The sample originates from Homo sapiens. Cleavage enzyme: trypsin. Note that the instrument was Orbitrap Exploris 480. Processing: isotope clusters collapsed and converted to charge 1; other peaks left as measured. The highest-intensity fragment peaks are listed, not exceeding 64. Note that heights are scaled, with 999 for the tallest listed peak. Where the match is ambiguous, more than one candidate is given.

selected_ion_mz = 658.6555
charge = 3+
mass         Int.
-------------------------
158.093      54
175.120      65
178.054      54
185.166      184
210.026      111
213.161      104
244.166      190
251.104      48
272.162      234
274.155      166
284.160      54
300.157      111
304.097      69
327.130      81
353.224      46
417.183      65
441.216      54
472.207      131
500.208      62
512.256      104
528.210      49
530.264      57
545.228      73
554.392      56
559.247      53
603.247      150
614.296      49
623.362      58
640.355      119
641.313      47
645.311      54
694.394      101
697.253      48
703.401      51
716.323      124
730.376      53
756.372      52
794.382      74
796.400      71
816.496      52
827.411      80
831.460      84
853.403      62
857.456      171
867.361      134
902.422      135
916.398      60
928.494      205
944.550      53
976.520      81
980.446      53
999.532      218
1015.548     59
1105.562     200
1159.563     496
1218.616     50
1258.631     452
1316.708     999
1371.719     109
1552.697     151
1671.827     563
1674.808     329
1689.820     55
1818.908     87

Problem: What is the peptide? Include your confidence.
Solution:
#1 (cam)-IEGDMIVC(cam)AAYAHELPK (85%)
#2 none of these (15%)

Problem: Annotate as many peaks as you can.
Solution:
y10+	1159.563
y11+	1258.631
y15+	1674.808
a2+	272.162
y9+	999.532
y8+	928.494
y2+	244.166
y7+	857.456
b5+	603.247
y16++	902.422
b4+	472.207
b2+	300.157
y12+	1371.719
y6+	694.394
internal GDM	304.097
internal GDMI	417.183

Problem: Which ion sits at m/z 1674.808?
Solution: Peak m/z 1674.808 -> y15+: the last 15 residues (GDMIVCAAYAHELPK), charge 1+.